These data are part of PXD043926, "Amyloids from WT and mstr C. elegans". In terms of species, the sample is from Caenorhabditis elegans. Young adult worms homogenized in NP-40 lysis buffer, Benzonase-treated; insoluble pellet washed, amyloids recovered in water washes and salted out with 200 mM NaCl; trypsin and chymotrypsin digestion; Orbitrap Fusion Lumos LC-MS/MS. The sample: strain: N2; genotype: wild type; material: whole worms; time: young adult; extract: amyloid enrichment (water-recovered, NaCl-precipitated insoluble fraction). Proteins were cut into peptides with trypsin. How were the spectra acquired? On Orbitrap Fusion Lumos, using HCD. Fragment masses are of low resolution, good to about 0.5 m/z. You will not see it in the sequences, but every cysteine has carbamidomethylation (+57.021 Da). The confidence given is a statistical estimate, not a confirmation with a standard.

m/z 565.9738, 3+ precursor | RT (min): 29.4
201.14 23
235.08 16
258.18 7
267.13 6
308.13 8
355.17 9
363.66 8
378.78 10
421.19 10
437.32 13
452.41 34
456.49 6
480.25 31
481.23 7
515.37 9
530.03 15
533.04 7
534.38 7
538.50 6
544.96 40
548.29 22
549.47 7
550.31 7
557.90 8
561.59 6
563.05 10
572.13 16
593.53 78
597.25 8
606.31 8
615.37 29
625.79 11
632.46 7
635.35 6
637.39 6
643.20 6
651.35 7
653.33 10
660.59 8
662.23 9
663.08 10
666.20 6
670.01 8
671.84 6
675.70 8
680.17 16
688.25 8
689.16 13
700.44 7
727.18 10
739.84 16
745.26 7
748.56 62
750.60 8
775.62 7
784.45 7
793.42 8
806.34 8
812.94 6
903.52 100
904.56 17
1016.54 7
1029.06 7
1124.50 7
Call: SIGDIGHLPPNKISFT
Certainty: 99%
Next best: nothing close
Modified residues: none
Elemental formula: C77H122N20O23
Monoisotopic mass: 1694.8992 Da
Mass error: +0.2 ppm
Explained intensity: 43%
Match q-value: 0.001
Protein's organism: Caenorhabditis elegans
Annotation:
mz,ion
201.14,b2
258.18,b3
267.13,y2
355.17,b4-H2O or y6²⁺
452.41,y8²⁺
480.25,y13³⁺
515.37,a6
606.31,y11²⁺ or b12-H2O²⁺
615.37,b12²⁺
662.23,y12²⁺ or b7-H2O
671.84,b13²⁺
680.17,b7
748.56,y14²⁺
793.42,b8
806.34,y7
903.52,y8
904.56,y8 iso1
1016.54,y9